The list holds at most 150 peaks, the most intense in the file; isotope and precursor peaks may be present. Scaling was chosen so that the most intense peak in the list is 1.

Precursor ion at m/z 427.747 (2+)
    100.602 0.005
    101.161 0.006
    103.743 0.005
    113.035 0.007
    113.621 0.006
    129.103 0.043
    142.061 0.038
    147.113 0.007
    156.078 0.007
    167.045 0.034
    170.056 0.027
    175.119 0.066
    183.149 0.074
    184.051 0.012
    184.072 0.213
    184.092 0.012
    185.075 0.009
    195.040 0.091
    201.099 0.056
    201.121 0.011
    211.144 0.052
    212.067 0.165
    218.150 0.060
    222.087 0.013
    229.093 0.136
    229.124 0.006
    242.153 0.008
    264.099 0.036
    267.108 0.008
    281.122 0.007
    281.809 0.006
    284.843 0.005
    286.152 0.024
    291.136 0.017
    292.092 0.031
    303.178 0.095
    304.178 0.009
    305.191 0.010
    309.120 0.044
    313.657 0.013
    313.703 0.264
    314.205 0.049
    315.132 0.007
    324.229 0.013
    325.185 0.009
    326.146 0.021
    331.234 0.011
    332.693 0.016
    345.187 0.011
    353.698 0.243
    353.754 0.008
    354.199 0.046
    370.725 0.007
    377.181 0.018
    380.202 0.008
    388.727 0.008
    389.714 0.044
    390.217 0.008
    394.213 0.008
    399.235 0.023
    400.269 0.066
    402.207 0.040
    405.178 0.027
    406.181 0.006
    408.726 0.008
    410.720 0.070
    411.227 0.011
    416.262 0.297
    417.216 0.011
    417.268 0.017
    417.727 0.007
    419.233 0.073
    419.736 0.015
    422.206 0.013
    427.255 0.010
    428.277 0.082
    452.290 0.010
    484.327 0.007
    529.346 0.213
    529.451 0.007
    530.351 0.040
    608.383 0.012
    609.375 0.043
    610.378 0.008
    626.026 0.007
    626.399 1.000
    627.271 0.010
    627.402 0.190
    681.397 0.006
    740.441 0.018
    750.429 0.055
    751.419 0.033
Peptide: NNPLLQR
Posterior probability: 99%
Monoisotopic mass: 853.4770 Da | Explained intensity: 65% | Bonds covered: 6 of 6 | Source protein: Small ribosomal subunit protein eS24 (rps24e, P61193) | Position in protein: 10-16 | Neutral mass: 853.479 Da
Assignments: 175.119 y1, 183.149 PL-CO internal, 201.099 a2, 211.144 PL internal, 212.067 b2-NH3, 229.093 b2, 286.152 y2-NH3, 303.178 y2, 304.178 y2 iso1, 305.191 y5-NH3^2, 309.120 b3-NH3, 313.703 y5^2, 314.205 y5^2 iso1, 324.229 PLL internal, 325.185 NPL internal, 326.146 b3, 370.725 y6^2, 399.235 y3-NH3, 416.262 y3, 417.268 y3 iso1, 419.233 precursor-NH3^2, 419.736 precursor-NH3^2 iso1, 422.206 b4-NH3, 452.290 PLLQ internal, 529.346 y4, 530.351 y4 iso1, 609.375 y5-NH3, 610.378 y5-NH3 iso1, 626.399 y5, 627.402 y5 iso1, 740.441 y6

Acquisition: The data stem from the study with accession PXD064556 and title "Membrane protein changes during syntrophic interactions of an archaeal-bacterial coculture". Species in the dataset: Nitratidesulfovibrio vulgaris str. Hildenborough and Methanococcus maripaludis S2. Conditions of this sample: treatment: monoculture; material: whole cells; medium: CCMA medium, anaerobic, 37 °C; time: stationary phase. Digestion enzyme: trypsin. These are HCD spectra acquired on Orbitrap Exploris 480.